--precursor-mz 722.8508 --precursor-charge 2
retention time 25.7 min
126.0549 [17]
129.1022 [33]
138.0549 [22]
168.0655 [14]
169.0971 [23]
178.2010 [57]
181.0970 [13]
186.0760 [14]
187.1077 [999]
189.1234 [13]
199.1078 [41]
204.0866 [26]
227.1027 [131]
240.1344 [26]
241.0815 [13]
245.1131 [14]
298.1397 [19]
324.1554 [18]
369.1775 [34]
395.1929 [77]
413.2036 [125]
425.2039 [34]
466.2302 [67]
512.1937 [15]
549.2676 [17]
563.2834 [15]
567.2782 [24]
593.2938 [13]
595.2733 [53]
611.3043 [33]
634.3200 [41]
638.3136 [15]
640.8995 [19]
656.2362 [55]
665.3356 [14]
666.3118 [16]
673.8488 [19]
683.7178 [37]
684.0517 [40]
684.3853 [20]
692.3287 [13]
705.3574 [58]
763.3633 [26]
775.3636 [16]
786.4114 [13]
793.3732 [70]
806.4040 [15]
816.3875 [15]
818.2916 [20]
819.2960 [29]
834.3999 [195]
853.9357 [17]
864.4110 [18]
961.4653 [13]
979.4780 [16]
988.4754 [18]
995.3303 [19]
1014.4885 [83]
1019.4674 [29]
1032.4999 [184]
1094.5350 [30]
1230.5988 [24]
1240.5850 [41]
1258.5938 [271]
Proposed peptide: APAPEPAAEPTPEPA, probability 99%
Chemical formula: C64H97N15O23
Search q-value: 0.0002
Source protein: HMA domain-containing protein (LOC112286523, A0A2K1K1S3)
Location: 771-785
Neutral mass: 1443.687 Da
Peak annotations: 169.0971 -> b2, 181.0970 -> int(PT-H2O), 187.1077 -> y2, 199.1078 -> int(PT), 227.1027 -> int(PE), 240.1344 -> b3, 298.1397 -> y3-H2O, 324.1554 -> int(PEP), 369.1775 -> int(EPAA), 395.1929 -> y4-H2O, 413.2036 -> y4, 425.2039 -> int(EPTP), 466.2302 -> b5, 563.2834 -> b6, 567.2782 -> int(PAAEPT), 593.2938 -> y6-H2O, 595.2733 -> int(PEPAAE), 611.3043 -> y6, 634.3200 -> b7, 705.3574 -> b8, 793.3732 -> y8-H2O, 806.4040 -> a9, 816.3875 -> b9-H2O, 834.3999 -> b9, 864.4110 -> y9-H2O, 961.4653 -> y10-H2O, 979.4780 -> y10, 1014.4885 -> b11-H2O, 1032.4999 -> b11, 1230.5988 -> a13, 1240.5850 -> b13-H2O, 1258.5938 -> b13

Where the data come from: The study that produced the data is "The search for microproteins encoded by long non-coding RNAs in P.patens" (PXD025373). Sample source (organism): Physcomitrium patens. Undigested sample; no protease applied. Peptides were fragmented with HCD and the spectra were recorded on Q Exactive HF.